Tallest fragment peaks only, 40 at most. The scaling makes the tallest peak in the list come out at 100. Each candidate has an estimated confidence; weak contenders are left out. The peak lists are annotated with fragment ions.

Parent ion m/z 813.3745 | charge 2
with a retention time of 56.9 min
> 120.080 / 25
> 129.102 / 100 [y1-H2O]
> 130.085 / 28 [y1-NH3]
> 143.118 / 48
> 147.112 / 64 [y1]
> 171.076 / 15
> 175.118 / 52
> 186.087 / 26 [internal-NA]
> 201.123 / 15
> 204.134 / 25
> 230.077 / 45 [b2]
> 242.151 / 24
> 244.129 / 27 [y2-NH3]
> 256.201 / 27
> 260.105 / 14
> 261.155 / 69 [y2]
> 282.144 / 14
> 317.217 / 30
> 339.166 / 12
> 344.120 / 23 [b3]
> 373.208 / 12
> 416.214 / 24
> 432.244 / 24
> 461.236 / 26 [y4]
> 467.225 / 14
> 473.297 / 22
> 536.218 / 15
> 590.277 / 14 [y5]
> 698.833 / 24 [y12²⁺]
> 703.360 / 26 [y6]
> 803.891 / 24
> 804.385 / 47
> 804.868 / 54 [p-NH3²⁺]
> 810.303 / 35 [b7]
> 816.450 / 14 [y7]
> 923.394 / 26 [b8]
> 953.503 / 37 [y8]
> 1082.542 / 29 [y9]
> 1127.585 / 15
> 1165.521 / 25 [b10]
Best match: NDNAEEHLLEAENK 0.99
Chemical formula: C66H104N20O28
Calculated mass: 1624.7329 Da
Explained intensity: 58%
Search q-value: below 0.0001
Protein: B-cell receptor-associated protein 29 (Bcap29, Q61334)
Residues: 164-177
Species: Mus musculus

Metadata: The sample derives from Mus musculus. The sample: genotype: wild type. Cleavage enzyme: trypsin. For these measurements the instrument was Q Exactive Plus and fragmentation was done by HCD.